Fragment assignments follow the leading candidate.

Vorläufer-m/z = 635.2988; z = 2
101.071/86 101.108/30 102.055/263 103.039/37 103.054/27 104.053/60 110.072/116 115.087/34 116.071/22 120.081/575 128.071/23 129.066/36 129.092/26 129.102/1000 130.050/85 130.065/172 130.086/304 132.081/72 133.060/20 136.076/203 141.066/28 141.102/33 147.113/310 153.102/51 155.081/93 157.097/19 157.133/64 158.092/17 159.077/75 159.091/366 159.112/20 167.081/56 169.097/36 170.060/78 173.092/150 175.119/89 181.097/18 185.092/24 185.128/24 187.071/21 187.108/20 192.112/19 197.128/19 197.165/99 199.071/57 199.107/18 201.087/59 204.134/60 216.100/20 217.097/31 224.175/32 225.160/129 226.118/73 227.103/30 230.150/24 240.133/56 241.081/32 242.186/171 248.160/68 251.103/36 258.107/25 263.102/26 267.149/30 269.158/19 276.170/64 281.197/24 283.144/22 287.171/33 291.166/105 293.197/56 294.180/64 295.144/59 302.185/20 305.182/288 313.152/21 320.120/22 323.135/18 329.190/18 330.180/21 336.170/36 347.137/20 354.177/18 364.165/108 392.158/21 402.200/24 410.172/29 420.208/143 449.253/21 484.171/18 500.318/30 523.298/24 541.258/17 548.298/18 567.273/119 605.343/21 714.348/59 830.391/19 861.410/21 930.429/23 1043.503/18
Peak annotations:
m/z 147.113: y1 +K
m/z 248.160: y2 +T
m/z 305.182: y3 +G
m/z 420.208: y4 +D
m/z 567.273: y5 +F
m/z 714.348: y6 +F
m/z 861.410: y7 +F
m/z 242.186: b2 +KL
m/z 129.102: y1-H2O
m/z 130.086: y1-NH3
m/z 230.150: y2-H2O
m/z 287.171: y3-H2O
m/z 402.200: y4-H2O
m/z 930.429: y8-H3PO4
m/z 224.175: b2-H2O
m/z 225.160: b2-NH3
m/z 392.158: b3-NH3
m/z 605.343: b5-H3PO4
m/z 101.108: a1
m/z 410.172: internal FFD
m/z 120.081: imm F
Match: KLS[+79.9663]FFFDGTK (0.99)
Monoisotopic mass: 1268.5842 Da; Intensity explained: 45%; Backbone bonds with an ion: 8 of 9; Protein match: NFATC2-interacting protein (NFATC2IP, Q8NCF5); Location: 388-397; Species: Homo sapiens; Precursor neutral mass: 1268.583 Da

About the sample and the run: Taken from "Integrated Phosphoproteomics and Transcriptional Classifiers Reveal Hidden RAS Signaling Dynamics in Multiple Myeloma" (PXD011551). The sample was sourced from Homo sapiens. Cells lysed in guanidine HCl, trypsin digested, desalted on C18, phosphopeptides enriched by Fe3+-IMAC; nanoLC 3.5 h gradient on C18, Q Exactive Plus, data-dependent HCD, label-free. The sample: health: multiple myeloma; strain: MM.1S; extract: phosphopeptide enrichment (Fe3+-IMAC). The enzyme used for digestion was trypsin. The spectra come from Q Exactive Plus, and fragmentation was by HCD.